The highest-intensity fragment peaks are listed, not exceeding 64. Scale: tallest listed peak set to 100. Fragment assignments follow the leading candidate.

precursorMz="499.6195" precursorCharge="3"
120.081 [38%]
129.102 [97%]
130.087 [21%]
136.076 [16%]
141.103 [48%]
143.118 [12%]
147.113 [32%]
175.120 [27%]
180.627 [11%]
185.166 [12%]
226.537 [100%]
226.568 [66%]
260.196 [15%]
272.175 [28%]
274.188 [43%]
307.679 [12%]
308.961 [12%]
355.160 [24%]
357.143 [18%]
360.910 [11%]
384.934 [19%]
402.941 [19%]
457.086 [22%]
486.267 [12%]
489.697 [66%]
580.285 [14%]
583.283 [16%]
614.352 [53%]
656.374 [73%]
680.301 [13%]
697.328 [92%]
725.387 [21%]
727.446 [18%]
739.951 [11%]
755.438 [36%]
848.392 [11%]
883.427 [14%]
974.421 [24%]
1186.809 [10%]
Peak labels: 147.113 [y1+ +K] | 260.196 [y2+ +I] | 614.352 [y6+] | 307.679 [y6++] | 486.267 [b4+] | 656.374 [b6+ +LG] | 755.438 [b7+ +V] | 129.102 [y1-H2O+] | 130.087 [y1-NH3+] | 725.387 [y7-NH3+] | 120.081 [b2-NH3++] | 727.446 [a7+] | 355.160 [internal PAGE]
Candidate: VRTELGVQPAGEIK
Confidence in the match: very likely, 90%
Mods: none
Elemental formula: C65H113N19O21
Precursor mass error: +0.6 ppm
Protein match: NmrA-like domain-containing protein (FOMPIDRAFT_1025493, S8DYP4)
Stretches of unproven order: V1-E4, L5-G6, P9-E12

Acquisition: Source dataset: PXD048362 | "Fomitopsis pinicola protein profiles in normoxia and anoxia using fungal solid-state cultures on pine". Sample: Fomitopsis pinicola. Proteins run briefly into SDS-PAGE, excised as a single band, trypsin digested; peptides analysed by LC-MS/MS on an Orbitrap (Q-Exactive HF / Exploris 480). Peptides were generated by digestion with trypsin. Acquisition instrument: Orbitrap Exploris 480.